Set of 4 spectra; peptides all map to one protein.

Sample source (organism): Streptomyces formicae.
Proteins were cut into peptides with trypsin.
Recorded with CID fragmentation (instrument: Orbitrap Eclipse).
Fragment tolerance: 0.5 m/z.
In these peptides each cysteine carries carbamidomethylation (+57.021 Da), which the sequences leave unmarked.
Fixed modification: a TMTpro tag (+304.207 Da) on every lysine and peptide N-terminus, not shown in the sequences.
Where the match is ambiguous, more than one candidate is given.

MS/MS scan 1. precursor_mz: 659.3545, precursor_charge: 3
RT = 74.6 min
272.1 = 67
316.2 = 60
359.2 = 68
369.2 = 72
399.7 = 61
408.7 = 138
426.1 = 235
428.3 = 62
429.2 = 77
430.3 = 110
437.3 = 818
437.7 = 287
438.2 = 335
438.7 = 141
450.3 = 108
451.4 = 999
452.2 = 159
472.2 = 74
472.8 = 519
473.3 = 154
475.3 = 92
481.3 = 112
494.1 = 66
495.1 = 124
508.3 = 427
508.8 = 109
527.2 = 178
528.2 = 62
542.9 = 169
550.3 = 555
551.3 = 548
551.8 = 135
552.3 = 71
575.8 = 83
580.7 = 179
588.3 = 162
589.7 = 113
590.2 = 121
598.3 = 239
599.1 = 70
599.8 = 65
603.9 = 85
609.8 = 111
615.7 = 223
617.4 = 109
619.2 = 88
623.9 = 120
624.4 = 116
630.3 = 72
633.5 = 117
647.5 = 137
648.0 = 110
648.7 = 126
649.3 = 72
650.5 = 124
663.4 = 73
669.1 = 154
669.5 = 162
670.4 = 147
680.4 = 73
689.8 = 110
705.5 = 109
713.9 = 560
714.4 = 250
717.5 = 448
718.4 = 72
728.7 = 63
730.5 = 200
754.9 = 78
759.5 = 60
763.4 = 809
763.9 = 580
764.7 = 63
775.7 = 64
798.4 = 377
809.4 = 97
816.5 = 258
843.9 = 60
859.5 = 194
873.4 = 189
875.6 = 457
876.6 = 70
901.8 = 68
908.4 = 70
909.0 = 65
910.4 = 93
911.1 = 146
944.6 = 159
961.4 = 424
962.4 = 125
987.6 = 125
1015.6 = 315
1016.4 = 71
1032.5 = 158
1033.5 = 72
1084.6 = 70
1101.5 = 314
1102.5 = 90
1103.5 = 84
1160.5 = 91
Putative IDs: {"AVLEVGAAYEAATGHGR": "99%"}
Fragment matches: 369.2 = y3+ | 399.7 = y8++ | 426.1 = y4+ | 472.2 = y9-H2O++ | 475.3 = b2+ | 481.3 = y9++ | 508.3 = b8++ | 527.2 = y5+ | 528.2 = y5+ isotope | 588.3 = b3+ | 589.7 = b9++ | 598.3 = y6+ | 599.1 = y6+ isotope | 630.3 = y13++ | 669.5 = y7+ | 689.8 = b11++ | 717.5 = b4+ | 718.4 = b4+ isotope | 798.4 = y8+ | 816.5 = b5+ | 873.4 = b6+ or b15++ | 944.6 = b7+ | 961.4 = y9+ | 962.4 = y9+ isotope | 1015.6 = b8+ | 1016.4 = b8+ isotope | 1032.5 = y10+ | 1033.5 = y10+ isotope | 1160.5 = y12+

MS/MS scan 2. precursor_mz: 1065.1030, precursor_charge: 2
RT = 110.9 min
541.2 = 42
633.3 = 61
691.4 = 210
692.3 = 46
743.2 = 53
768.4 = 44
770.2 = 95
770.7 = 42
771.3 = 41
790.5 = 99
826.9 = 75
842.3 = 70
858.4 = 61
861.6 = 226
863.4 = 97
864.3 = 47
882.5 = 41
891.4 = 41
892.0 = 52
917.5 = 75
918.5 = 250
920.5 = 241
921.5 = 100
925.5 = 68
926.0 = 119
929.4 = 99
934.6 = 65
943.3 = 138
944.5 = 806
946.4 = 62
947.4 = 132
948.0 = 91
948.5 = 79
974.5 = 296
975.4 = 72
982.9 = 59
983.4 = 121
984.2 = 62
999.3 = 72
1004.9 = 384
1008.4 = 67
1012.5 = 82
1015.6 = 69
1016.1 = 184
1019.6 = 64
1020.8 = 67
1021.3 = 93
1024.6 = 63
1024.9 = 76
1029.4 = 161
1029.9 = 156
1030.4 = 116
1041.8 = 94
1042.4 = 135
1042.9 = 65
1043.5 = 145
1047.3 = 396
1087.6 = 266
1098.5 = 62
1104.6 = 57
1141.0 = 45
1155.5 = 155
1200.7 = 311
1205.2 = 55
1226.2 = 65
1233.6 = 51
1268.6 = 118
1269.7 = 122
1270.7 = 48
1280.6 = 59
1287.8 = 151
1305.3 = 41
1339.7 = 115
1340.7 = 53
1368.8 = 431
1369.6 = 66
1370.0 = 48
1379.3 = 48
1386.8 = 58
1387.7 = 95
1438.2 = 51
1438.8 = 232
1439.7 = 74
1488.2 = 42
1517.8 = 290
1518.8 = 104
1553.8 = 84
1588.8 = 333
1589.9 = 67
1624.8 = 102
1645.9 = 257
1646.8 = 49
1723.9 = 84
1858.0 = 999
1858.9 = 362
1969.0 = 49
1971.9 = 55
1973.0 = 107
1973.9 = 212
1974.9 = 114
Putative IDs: {"TVADVALLLSVMAGPDPR": "99%"}
Fragment matches: 541.2 = y5+ | 691.4 = b4+ | 692.3 = b4+ isotope | 743.2 = y7+ | 790.5 = b5+ | 842.3 = y8+ | 861.6 = b6+ | 929.4 = y9+ | 974.5 = b7+ | 975.4 = b7+ isotope | 1024.6 = y10-H2O+ | 1042.4 = y10+ | 1087.6 = b8+ | 1155.5 = y11+ | 1200.7 = b9+ | 1268.6 = y12+ | 1269.7 = b10-H2O+ | 1270.7 = b10-H2O+ isotope | 1287.8 = b10+ | 1339.7 = y13+ | 1340.7 = y13+ isotope | 1368.8 = b11-H2O+ | 1386.8 = b11+ | 1438.8 = y14+ | 1439.7 = y14+ isotope | 1517.8 = b12+ | 1518.8 = b12+ isotope | 1553.8 = y15+ | 1588.8 = b13+ | 1589.9 = b13+ isotope | 1624.8 = y16+ | 1645.9 = b14+ | 1646.8 = b14+ isotope | 1723.9 = y17+ | 1858.0 = b16+ | 1858.9 = b16+ isotope

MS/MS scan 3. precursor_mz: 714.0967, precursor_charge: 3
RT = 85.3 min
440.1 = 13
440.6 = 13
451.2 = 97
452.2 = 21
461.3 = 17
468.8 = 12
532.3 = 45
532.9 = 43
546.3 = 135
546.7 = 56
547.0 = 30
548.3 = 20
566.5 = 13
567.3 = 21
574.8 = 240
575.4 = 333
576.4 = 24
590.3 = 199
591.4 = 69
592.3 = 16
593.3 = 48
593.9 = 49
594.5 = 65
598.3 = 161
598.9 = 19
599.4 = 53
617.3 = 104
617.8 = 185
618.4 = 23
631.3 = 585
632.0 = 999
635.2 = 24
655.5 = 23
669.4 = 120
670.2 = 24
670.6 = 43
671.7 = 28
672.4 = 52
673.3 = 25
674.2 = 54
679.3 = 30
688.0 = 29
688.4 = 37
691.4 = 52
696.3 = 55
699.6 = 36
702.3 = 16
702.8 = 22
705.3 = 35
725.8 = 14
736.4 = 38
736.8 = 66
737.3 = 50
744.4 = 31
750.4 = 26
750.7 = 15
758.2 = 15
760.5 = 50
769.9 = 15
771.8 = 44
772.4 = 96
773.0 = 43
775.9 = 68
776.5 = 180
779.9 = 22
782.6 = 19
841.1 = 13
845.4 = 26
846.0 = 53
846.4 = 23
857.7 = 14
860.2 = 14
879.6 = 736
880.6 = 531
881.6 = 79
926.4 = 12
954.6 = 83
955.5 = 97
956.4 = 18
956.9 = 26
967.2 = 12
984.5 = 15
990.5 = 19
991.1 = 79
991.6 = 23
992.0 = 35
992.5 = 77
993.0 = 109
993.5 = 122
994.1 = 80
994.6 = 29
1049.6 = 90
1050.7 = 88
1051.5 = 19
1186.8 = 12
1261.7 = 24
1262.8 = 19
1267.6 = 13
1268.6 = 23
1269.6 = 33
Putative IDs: {"GVEPGPLHGLPIAFK": "99%"}
Fragment matches: 451.2 = y1+ | 452.2 = y1+ isotope | 546.3 = b8++ | 574.8 = b9++ | 590.3 = b3+ | 591.4 = b3+ isotope | 598.3 = y2+ | 631.3 = b10++ | 669.4 = y3+ | 670.2 = y3+ isotope | 744.4 = b5+ | 772.4 = b13++ | 775.9 = y12++ | 845.4 = b14++ | 879.6 = y5+ | 880.6 = y5+ isotope | 954.6 = b7+ | 1049.6 = y7+ | 1261.7 = b10+ | 1262.8 = b10+ isotope

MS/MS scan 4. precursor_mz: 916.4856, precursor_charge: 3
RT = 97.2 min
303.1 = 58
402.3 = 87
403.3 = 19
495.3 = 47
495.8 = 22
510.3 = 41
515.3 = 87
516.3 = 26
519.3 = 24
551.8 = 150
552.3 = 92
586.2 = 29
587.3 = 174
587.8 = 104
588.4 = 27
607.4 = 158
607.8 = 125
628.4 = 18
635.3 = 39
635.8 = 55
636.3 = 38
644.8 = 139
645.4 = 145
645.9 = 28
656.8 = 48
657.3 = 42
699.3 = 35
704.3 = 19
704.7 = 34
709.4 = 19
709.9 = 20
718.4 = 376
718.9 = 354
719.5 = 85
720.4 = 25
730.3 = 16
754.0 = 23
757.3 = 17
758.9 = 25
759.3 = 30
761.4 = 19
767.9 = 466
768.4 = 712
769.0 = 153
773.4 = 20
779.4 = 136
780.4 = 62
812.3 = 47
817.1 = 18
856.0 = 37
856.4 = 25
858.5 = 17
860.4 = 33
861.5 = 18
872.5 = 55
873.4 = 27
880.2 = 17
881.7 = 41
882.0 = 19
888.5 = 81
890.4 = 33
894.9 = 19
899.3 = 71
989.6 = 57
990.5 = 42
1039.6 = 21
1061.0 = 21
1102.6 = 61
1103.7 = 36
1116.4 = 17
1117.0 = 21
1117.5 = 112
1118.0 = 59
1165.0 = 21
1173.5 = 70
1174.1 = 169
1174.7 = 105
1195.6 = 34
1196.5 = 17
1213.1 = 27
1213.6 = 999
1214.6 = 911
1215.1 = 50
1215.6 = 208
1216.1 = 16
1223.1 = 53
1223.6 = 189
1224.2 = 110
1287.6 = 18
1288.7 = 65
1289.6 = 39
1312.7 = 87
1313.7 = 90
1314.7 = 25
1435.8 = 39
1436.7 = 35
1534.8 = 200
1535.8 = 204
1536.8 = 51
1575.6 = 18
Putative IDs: {"TTQGSPLLADFVPDEDELLVQR": "99%"}
Fragment matches: 303.1 = y2+ | 402.3 = y3+ | 403.3 = y3+ isotope | 515.3 = y4+ | 516.3 = y4+ isotope | 551.8 = b8++ | 587.3 = b9++ | 607.4 = a3+ or y10++ | 635.3 = b3+ | 644.8 = b10++ | 656.8 = y11++ | 718.4 = b11++ | 768.4 = b12++ | 779.4 = b5+ | 780.4 = b5+ isotope | 872.5 = y7+ | 873.4 = y7+ isotope | 989.6 = b7+ | 990.5 = b7+ isotope | 1102.6 = b8+ | 1103.7 = b8+ isotope | 1117.5 = b18++ | 1174.1 = b19++ | 1195.6 = y10-H2O+ | 1196.5 = y10-H2O+ isotope | 1213.6 = y10+ | 1214.6 = y10+ isotope | 1223.6 = b20++ | 1288.7 = b10+ | 1289.6 = b10+ isotope | 1312.7 = y11+ | 1313.7 = y11+ isotope | 1435.8 = b11+ | 1436.7 = b11+ isotope | 1534.8 = b12+ | 1535.8 = b12+ isotope

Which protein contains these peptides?
Aspartyl-tRNA(Asn) amidotransferase subunit A, Glutamyl-tRNA(Gln) amidotransferase subunit A (KY5_5183, A0A291QER3).

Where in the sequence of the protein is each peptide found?
GVEPGPLHGLPIAFK (65-79), TTQGSPLLADFVPDEDELLVQR (89-110), TVADVALLLSVMAGPDPR (219-236), AVLEVGAAYEAATGHGR (447-463).

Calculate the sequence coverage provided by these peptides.
Residue count: 72 covered of 470 total (15%).